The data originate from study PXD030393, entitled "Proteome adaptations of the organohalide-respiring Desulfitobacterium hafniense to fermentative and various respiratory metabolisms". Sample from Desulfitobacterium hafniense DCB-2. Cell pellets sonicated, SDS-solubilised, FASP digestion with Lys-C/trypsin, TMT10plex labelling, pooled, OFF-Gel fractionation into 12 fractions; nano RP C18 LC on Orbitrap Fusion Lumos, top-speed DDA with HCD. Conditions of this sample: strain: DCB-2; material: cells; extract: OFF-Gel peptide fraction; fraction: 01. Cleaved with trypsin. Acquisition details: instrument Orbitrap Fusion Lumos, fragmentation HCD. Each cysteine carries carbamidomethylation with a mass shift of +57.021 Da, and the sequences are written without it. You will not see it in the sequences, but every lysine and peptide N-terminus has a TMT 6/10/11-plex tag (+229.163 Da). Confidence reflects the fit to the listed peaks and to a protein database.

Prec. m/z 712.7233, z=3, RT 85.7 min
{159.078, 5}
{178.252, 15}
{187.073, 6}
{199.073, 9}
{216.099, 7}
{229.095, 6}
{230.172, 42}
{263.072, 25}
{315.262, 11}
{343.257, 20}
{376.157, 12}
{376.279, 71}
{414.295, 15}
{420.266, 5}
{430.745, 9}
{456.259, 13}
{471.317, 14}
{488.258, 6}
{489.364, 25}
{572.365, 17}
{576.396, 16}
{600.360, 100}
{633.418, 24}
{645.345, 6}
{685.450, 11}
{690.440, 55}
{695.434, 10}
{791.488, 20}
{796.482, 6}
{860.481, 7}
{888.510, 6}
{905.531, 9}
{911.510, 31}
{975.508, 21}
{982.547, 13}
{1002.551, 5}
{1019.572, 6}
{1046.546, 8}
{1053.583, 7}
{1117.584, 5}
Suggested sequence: IAGELM(ox)DAANNTGGSIK
Chance of being right: 99%
Other contenders: none found
PTMs: oxidation on M6; Elemental formula: C84[13C]8H156N22[15N]2O31S; Error: +8.5 ppm; Explained intensity: 90%; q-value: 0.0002; From protein: Small ribosomal subunit protein uS7 (rpsG, B8G1W2); Organism: Desulfitobacterium hafniense; Order not shown by the fragments: L5-M6
Ions assigned: int. TG 159.08 | int. GE 187.07 | int. NT 216.10 | int. NN 229.10 | whole tag 230.17 | int. M(ox)D 263.07 | a1 315.26 | b1 343.26 | int. LM(ox)D 376.16 | y1 376.28 | b2 414.30 | b3 471.32 | y2 489.36 | a4 572.37 | y3 576.40 | b4 600.36 | y4 633.42 | y5 690.44 | b5-H2O 695.43 | y6 791.49 | b6-CH4SO 796.48 | b6 860.48 | y7-NH3 888.51 | y7 905.53 | b7-CH4SO 911.51 | b7 975.51 | b8-CH4SO 982.55 | y8-NH3 1002.55 | y8 1019.57 | b8 1046.55 | b9-CH4SO 1053.58 | b9 1117.58